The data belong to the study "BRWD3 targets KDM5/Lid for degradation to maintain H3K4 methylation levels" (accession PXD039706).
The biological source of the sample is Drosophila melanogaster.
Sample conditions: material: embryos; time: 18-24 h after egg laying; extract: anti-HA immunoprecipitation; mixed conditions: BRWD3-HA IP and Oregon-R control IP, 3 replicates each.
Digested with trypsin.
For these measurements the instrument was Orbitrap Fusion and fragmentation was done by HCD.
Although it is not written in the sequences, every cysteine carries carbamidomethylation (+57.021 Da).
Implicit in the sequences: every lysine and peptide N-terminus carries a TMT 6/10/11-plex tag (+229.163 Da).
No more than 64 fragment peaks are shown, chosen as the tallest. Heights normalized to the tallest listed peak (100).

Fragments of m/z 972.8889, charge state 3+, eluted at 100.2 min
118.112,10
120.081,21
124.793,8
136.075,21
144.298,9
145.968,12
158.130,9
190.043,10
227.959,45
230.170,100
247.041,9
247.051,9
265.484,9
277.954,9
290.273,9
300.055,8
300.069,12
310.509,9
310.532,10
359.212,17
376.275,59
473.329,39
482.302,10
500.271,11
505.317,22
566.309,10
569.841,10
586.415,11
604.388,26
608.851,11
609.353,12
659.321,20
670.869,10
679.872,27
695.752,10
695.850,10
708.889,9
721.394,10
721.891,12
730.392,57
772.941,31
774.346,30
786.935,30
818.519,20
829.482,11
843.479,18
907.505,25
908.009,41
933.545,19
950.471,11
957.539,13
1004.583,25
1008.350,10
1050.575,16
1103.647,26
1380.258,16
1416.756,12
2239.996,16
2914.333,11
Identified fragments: y1 376.28, y2 505.32, y3 604.39, y5 818.52, y6 933.55, y7 1004.58, y8 1103.65, b1 359.21, b4 659.32, b5 774.35, b6²⁺ 566.31, b8²⁺ 679.87, b9²⁺ 730.39, b10²⁺ 786.94, b11²⁺ 843.48, b12²⁺ 907.51, b8-H2O²⁺ 670.87, b9-H2O²⁺ 721.39, intact tag 230.17, b9-H2O²⁺ iso1 721.89, b12²⁺ iso1 908.01
Call: EANDDKINTLLQVADTLVEK (0.99)
Mods: only the fixed ones
Formula: C119[13C]12H221N28[15N]3O42
Precursor error: +0.8 ppm
Matched intensity: 54%
Bonds covered: 15 of 19
Specificity: one end was not made by the enzyme